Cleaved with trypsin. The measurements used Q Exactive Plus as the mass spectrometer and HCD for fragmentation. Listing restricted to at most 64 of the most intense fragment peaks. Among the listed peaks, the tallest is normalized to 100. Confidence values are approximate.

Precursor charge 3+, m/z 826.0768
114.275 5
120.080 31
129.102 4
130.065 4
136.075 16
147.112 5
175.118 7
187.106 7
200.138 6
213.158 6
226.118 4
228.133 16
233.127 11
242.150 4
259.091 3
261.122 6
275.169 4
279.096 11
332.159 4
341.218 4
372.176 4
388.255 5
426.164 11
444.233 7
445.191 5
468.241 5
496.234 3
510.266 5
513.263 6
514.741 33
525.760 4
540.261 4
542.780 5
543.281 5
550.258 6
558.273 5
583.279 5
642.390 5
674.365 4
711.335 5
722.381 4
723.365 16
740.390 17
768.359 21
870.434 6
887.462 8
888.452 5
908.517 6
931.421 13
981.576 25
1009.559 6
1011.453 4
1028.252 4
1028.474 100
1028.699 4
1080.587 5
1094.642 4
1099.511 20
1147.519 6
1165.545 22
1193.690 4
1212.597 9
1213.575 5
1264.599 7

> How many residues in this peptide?
Residue count: 22.

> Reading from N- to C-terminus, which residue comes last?
Arginine, written R.

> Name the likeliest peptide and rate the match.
{"QVGDINIFYDVLAPYGNSYTAR": "99%"}

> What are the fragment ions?
1028.474: y9+ | 514.741: y9++ | 120.080: immonium F | 1165.545: b10+ | 768.359: y7+ | 1099.511: y10+ | 740.390: b7+ | 136.075: immonium Y | 228.133: b2+ | 723.365: b7-NH3+ | 931.421: y8+ | 279.096: int. YD | 426.164: int. FYD | 233.127: int. PY-CO | 1212.597: y11+ | 887.462: b8+ | 175.118: y1+ | 513.263: b5+ | 213.158: int. VL | 550.258: y10++ | 870.434: b8-NH3+ | 261.122: int. PY | 200.138: a2+ | 510.266: y4+ | 711.335: y6+ | 1011.453: y9-NH3+ | 332.159: int. APY | 341.218: int. INI | 722.381: b7-H2O+ | 496.234: b5-NH3+

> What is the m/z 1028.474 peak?
m/z 1028.474, ion y9+, the last 9 residues (PYGNSYTAR), charge 1+.

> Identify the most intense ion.
That peak, m/z 1028.474, is y9+: the last 9 residues (PYGNSYTAR), charge 1+.